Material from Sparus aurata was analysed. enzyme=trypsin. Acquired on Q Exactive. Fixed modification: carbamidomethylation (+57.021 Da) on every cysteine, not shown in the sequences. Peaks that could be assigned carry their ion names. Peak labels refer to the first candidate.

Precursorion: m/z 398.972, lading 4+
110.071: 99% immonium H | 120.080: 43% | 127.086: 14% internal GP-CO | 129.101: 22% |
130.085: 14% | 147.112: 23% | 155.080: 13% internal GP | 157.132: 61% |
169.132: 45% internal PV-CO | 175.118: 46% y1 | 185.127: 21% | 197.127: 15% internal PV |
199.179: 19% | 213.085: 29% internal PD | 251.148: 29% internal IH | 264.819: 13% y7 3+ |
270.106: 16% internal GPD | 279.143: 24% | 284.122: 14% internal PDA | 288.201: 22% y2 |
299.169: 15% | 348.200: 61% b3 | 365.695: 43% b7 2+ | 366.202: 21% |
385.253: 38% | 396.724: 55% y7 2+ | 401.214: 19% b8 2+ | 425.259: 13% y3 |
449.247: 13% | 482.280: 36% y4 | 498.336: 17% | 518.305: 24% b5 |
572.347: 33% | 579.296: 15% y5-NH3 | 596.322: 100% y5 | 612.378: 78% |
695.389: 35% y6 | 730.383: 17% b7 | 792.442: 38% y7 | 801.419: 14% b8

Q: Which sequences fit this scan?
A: PIHLGPDAPVNGHIR, 0.99

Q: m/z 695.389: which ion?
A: Ion y6 is the peak at m/z 695.389: the last 6 residues (VNGHIR), charge 1+.